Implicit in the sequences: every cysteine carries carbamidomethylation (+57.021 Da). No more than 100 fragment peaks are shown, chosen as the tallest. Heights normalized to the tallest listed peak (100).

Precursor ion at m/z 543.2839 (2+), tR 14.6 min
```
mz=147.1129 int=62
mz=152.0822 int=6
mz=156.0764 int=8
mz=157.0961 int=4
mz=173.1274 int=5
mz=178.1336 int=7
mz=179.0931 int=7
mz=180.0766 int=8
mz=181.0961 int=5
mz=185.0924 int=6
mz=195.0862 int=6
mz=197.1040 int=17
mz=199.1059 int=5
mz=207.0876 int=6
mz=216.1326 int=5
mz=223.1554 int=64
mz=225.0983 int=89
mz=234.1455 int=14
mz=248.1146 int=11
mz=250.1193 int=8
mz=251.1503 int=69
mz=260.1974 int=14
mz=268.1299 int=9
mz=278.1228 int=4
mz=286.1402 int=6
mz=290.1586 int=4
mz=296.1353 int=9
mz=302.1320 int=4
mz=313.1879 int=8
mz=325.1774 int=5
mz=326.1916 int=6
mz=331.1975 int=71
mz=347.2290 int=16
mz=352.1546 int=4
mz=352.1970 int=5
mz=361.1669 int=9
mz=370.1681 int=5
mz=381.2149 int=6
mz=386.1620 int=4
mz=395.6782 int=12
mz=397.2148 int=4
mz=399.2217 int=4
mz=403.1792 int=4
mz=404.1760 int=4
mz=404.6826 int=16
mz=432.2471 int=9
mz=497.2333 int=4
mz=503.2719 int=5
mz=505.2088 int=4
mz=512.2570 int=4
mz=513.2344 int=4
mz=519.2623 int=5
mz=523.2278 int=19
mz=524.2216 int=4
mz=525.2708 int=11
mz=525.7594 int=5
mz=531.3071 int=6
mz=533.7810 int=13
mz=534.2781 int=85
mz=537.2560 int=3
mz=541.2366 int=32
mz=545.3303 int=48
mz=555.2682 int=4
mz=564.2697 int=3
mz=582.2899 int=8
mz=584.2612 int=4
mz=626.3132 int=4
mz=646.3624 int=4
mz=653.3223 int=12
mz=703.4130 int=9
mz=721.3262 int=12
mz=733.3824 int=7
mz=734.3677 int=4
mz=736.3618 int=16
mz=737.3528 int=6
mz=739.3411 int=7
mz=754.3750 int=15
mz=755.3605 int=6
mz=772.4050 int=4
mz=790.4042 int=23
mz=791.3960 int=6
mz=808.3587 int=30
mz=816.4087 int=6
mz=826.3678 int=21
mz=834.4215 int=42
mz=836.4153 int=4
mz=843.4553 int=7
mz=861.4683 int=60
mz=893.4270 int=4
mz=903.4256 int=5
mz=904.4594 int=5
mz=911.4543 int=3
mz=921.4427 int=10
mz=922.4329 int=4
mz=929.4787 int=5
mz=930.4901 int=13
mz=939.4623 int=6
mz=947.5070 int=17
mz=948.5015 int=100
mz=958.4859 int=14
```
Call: HSASGTPTSIK, 99%
Calculated monoisotopic mass: 1084.5513 Da | Precursor error: +1.8 ppm | Bond coverage: 7 of 10 | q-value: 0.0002 | Organism: Mus musculus | Observed mass: 1084.553 Da | Order not shown by the fragments: S4-T6, P7-T8
Matched peaks: 147.1129 y1 | 260.1974 y2 | 347.2290 y3 | 545.3303 y5 | 861.4683 y9 | 948.5015 y10 | 225.0983 b2 | 296.1353 b3 | 541.2366 b6 | 739.3411 b8 | 370.1681 b8^2 | 826.3678 b9 | 939.4623 b10 | 843.4553 y9-H2O | 930.4901 y10-H2O | 207.0876 b2-H2O | 278.1228 b3-H2O | 523.2278 b6-H2O | 721.3262 b8-H2O | 361.1669 b8-H2O^2 | 808.3587 b9-H2O | 404.6826 b9-H2O^2 | 921.4427 b10-H2O | 197.1040 a2 | 911.4543 a10 | 534.2781 precursor-H2O^2 | 181.0961 internal TP-H2O | 199.1059 internal TP | 268.1299 internal PTS-H2O | 286.1402 internal PTS | 399.2217 internal PTSI
Looks chimeric with: HLTTEATPSK, charge 2, m/z 542.79; its peaks: 234.1455 y2 | 251.1503 b2 | 331.1975 y3 | 352.1970 b3 | 432.2471 y4 | 582.2899 b5 | 653.3223 b6 | 754.3750 b7 | 834.4215 y8 | 947.5070 y9

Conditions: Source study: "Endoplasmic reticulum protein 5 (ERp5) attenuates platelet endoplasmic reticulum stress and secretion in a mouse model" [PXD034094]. The sample is from Mus musculus. Washed mouse platelets stimulated with thrombin (0.5 U/ml, 5 min); releasate and pellet lysed in SDC, reduced, alkylated, trypsin-digested, StageTip cleanup; nanoLC C18 50 cm, 70 min gradient, Orbitrap DDA top-20 HCD. Sample conditions: genotype: wild type; material: platelet releasate; treatment: thrombin 0.5 U/ml; time: 5 min; sex: male. The digest was prepared with trypsin. Data were collected with HCD fragmentation on Q Exactive HF.